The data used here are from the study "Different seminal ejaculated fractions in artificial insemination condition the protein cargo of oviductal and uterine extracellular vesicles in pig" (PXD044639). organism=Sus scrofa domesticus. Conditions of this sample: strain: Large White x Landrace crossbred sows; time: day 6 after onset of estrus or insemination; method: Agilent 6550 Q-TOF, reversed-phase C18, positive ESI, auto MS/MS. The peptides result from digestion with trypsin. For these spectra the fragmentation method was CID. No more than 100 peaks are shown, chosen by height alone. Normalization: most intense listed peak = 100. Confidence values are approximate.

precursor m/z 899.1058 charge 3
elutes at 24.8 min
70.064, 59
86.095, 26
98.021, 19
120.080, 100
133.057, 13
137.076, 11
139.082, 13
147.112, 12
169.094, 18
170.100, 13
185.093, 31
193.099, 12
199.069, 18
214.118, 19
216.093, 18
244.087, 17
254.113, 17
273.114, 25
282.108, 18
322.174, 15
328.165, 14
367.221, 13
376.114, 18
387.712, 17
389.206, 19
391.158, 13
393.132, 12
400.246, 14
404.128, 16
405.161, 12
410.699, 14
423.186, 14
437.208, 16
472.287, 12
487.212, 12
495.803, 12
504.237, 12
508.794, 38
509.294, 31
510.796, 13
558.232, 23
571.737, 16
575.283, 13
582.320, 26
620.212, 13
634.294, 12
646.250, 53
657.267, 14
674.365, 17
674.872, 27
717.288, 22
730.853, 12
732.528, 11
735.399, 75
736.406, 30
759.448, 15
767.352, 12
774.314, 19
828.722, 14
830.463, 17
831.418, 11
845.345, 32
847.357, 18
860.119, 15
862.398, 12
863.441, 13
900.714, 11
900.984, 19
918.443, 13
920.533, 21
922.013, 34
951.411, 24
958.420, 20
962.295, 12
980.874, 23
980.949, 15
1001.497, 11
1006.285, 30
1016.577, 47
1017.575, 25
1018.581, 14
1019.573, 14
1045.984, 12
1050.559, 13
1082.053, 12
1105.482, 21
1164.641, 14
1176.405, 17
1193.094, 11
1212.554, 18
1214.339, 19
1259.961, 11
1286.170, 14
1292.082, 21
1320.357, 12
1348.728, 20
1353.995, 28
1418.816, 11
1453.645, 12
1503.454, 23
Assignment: DQC[+57.0215]LEAGALFQDPSFPALPSSLGFK, 0.99
Formula: C122H183N29O38S
Error: -1.6 ppm
Cleavages seen: 12 of 24
Precursor neutral mass: 2694.296 Da
Order not fixed by the main ion series: D1-C3, L4-E5, Q11-D12, P13-S14, P16-L18, P19-F24
Identified fragments: {"120.08": "imm F", "735.40": "y7", "70.06": "imm P", "646.25": "b5", "1016.58": "y10", "508.79": "y10^2", "845.35": "b8", "509.29": "y10^2 13C", "736.41": "y7 13C", "674.87": "y13^2 13C", "86.10": "imm L/I", "582.32": "y11^2", "1017.58": "y10 13C", "717.29": "b6", "1105.48": "b10", "958.42": "b9", "774.31": "b7", "674.37": "y13^2", "830.46": "y8-18", "404.13": "b3", "1018.58": "y10 13C2", "391.16": "FQD internal", "139.08": "y2-17^2", "147.11": "y1"}